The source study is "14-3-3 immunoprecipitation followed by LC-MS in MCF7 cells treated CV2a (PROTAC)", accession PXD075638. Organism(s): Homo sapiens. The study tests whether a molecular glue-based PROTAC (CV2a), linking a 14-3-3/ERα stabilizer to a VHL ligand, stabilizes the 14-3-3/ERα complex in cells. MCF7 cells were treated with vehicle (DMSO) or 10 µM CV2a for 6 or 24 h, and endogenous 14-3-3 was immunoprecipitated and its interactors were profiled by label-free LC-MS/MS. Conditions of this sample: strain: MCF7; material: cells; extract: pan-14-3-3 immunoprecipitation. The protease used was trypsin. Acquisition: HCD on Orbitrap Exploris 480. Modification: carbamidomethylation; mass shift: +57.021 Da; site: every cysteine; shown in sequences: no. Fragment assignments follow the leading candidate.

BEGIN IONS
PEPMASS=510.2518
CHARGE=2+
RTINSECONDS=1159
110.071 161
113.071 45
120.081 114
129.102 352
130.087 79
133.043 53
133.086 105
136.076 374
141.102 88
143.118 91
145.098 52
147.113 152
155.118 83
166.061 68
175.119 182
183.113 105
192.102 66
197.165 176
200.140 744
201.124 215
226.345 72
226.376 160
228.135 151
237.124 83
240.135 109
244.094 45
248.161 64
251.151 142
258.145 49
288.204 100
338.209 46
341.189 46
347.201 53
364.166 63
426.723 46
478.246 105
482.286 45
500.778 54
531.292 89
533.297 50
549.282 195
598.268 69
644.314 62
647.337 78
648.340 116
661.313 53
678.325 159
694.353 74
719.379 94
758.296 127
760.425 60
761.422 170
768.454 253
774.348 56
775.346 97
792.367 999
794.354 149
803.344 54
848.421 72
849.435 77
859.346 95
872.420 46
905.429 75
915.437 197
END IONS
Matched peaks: {"y1": 175.119, "y3": 347.201, "y4": 478.246, "y5": 549.282, "y6": 678.325, "y7": 792.367, "b2": 228.135, "y7-NH3": 775.346, "a2": 200.140}
Suggested sequence: NINEAMATR
Reliability: 0.99
Mods: none
Calculated mass: 1018.4866 Da
Error: +2.4 ppm
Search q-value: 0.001
Protein match: Signal-induced proliferation-associated 1-like protein 2 (SIPA1L2, Q9P2F8)
Location: 340-348
Measured neutral mass: 1018.489 Da
Order not fixed by the main ion series: N1-I2, A7-T8